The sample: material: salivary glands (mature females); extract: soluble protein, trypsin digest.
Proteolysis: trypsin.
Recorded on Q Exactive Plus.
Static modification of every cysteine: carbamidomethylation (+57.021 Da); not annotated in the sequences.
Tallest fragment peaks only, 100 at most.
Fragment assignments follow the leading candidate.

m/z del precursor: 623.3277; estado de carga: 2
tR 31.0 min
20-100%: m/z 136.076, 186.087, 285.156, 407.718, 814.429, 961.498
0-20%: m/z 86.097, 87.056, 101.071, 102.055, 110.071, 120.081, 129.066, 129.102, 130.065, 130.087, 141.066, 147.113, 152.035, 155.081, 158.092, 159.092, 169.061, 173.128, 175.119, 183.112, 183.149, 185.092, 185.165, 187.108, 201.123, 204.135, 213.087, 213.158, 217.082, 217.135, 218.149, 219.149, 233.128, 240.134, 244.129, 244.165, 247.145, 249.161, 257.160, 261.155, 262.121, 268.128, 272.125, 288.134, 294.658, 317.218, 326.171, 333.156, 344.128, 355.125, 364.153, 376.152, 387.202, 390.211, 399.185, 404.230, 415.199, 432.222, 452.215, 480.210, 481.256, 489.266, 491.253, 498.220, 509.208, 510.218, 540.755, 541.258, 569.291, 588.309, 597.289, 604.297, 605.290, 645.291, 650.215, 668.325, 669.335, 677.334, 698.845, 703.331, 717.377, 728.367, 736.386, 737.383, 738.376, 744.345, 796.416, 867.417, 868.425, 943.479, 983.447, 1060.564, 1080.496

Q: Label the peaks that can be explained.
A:
mz,ion
86.097,L/I immonium
101.071,Q immonium
120.081,F immonium
129.102,y1-H2O+
130.087,y1-NH3+
147.113,y1+
158.092,a2+
169.061,b2-NH3+
186.087,b2+
201.123,y2-NH3+
218.149,y2+
219.149,internal-VF-CO
247.145,internal-VF
257.160,a3+
268.128,b3-NH3+
272.125,internal-GDV
285.156,b3+
317.218,y3+
326.171,internal-PID
404.230,a4+
407.718,y8++
415.199,b4-NH3+
432.222,b4+
481.256,y9++
489.266,y5+
498.220,internal-PIDGD
597.289,internal-PIDGDV
604.297,y6+
717.377,y7+
796.416,y8-H2O+
814.429,y8+
943.479,y9-H2O+
961.498,y9+
1060.564,y10+

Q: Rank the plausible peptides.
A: GQVFPIDGDVAK (confidence 0.99)